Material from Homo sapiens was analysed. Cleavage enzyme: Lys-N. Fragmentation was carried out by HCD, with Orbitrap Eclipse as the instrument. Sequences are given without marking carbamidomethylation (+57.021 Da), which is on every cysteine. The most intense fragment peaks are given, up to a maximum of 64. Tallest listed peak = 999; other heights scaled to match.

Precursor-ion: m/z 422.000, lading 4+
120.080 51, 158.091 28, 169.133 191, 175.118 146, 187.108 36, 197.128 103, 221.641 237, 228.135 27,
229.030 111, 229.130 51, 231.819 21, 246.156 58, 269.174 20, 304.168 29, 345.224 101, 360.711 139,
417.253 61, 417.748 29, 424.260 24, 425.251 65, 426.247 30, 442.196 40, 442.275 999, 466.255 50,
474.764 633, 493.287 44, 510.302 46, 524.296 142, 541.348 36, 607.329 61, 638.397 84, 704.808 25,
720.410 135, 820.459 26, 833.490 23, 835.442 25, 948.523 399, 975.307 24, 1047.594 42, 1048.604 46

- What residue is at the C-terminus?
  Arginine, i.e. R.

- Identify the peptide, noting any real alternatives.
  {"KGHAVNLLDVPVPVAR": "secure, 99%"}

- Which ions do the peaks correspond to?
  * 175.118 = y1 +R
* 246.156 = y2 +A
* 345.224 = y3 +V
* 442.275 = y4 +P
* 221.641 = y4 2+
* 541.348 = y5 +V
* 638.397 = y6 +P
* 493.287 = b5
* 607.329 = b6 +N
* 304.168 = b6 2+
* 720.410 = b7 +L
* 360.711 = b7 2+
* 833.490 = b8 +L
* 417.253 = b8 2+
* 948.523 = b9 +D
* 474.764 = b9 2+
* 1047.594 = b10 +V
* 524.296 = b10 2+
* 158.091 = y1-NH3
* 229.130 = y2-NH3
* 425.251 = y4-NH3
* 466.255 = b9-NH3 2+
* 417.748 = precursor-NH3 4+
* 169.133 = internal VP-CO
* 197.128 = internal VP
* 228.135 = internal NL
* 1048.604 = b10 isotope